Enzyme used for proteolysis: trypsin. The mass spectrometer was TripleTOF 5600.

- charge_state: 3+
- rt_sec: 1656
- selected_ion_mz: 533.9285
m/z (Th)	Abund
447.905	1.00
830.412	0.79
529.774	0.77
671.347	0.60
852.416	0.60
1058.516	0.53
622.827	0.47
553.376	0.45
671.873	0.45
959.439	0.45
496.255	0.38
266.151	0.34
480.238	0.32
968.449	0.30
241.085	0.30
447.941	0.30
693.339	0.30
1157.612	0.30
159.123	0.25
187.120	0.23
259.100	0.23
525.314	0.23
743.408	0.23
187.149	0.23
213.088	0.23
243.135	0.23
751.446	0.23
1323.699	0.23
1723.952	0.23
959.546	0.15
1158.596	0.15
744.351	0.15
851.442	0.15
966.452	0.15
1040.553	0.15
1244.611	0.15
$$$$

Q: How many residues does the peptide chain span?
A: 13 residues.

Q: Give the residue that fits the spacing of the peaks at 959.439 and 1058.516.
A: Spacing 99.077 -> valine (V), residue mass 99.068.

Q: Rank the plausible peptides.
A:
1. EEPSVVESYYNKR (confidence 0.99)

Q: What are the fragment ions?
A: 241.085 (b2-H2O+); 259.100 (b2+); 447.905 (y11+++); 480.238 (y7++); 529.774 (y8++); 622.827 (y10++); 671.347 (y11++); 743.408 (y5+); 830.412 (y6+); 959.439 (y7+); 1040.553 (y8-H2O+); 1058.516 (y8+); 1157.612 (y9+); 1244.611 (y10+); 1323.699 (y11-H2O+)